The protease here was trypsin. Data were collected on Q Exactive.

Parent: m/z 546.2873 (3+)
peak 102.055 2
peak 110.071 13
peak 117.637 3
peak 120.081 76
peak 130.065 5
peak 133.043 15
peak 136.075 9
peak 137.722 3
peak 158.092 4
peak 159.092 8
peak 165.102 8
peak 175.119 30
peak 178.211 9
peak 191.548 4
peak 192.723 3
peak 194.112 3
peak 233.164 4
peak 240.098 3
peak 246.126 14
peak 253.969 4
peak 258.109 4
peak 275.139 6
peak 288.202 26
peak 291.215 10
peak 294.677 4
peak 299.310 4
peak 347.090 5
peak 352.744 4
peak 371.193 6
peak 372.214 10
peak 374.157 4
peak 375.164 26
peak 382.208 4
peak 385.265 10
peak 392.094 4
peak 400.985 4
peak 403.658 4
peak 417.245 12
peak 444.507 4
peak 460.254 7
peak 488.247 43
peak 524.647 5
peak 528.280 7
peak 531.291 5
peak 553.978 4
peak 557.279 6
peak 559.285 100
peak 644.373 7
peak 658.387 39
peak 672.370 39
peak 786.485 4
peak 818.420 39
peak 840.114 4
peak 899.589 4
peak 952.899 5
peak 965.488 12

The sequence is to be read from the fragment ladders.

The precursor ion (m/z 546.2873, charge 3+) has a neutral mass of 1635.840 Da.

y ions: C-terminus first, starting mass water plus a proton (19.018):
y1 175.119: +156.101 = R
y2 288.202: +113.083 = L/I
y3 417.245: +129.043 = E
y5 658.387: +241.142 = a mass that would fit L/I + Q
y6 818.420: +160.033 = C(+57.02)
y7 965.488: +147.068 = F
Last y -> MH+ (whole peptide): 671.36 = residues not identified by this step

b series from the N-terminal end, starting value H+ (1.007):
b2 375.164: +374.157 = a mass that would fit D + D, after taking off the terminal +144.10
b3 488.247: +113.083 = L/I
b4 559.285: +71.038 = A
b5 672.370: +113.085 = L/I

Together the steps give (374.157 Da)LALFC[+57.0215](241.142 Da)ELR, with each open stretch written as its mass. L = Leu or Ile.

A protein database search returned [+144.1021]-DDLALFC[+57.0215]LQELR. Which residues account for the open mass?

374.157: [+144.1021]-DD, 374.156 by calculation
241.142: LQ, 241.143 by calculation
The peptide's calculated mass is 1635.841 Da.

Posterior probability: 99%
Labelled peaks: 559.285 b4; 120.081 immonium F; 488.247 b3; 818.420 y6; 658.387 y5; 672.370 b5; 175.119 y1; 288.202 y2; 375.164 b2; 133.043 immonium C(cam); 417.245 y3; 965.488 y7; 644.373 a5; 528.280 y4-NH3; 460.254 a3; 371.193 int. LQE; 531.291 a4; 258.109 int. QE; 158.092 y1-NH3; 240.098 int. QE-H2O; 102.055 immonium E